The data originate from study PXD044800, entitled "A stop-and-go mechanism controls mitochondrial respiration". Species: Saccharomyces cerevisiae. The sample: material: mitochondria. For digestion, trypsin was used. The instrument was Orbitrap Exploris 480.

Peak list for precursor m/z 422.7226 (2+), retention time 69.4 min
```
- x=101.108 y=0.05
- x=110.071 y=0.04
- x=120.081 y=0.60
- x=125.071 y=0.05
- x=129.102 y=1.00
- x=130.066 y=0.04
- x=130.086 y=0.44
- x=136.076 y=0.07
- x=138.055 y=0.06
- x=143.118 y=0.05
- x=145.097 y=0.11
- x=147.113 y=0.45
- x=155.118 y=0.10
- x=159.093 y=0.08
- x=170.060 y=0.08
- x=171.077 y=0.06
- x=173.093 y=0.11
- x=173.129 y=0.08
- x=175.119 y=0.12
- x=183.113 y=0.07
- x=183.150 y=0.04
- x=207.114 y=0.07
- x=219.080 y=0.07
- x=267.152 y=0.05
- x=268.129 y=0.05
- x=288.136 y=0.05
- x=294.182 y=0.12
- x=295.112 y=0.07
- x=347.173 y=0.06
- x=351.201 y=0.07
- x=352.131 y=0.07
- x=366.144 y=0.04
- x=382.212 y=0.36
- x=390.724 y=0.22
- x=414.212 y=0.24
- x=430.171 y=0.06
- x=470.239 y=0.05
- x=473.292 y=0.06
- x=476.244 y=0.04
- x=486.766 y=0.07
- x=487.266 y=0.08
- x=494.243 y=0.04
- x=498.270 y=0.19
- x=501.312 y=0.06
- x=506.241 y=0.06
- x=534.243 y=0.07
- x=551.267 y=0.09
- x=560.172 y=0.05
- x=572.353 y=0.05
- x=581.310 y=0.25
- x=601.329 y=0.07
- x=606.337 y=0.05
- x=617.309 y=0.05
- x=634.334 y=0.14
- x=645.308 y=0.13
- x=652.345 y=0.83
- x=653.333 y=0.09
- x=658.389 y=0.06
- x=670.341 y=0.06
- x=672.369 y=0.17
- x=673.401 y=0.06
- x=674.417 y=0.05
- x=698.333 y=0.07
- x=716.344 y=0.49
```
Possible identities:
#1 KAM[Oxidation]FGFK	99%
Modified residues: oxidation on M3 | Bonds covered: 6 of 6 | Source protein: ADP,ATP carrier protein 2 (PET9, P18239) | Protein positions: 112-118 | Protein's organism: Saccharomyces cerevisiae | Termini: one end was not made by the enzyme | Residues whose order the peaks leave open: none
Peak labels:
147.11  y1+
294.18  y2+
351.20  y3+
498.27  y4+
645.31  y5+
716.34  y6+
347.17  b3+
494.24  b4+
551.27  b5+
698.33  b6+
129.10  y1-H2O+
130.09  y1-NH3+
581.31  y5-CH4SO+
652.35  y6-CH4SO+
183.11  b2-NH3+
487.27  b5-CH4SO+
534.24  b5-NH3+
634.33  b6-CH4SO+
101.11  a1+
670.34  a6+
390.72  parent-CH4SO++
414.21  parent-NH3++
352.13  M[Oxidation]FG internal
120.08  imm F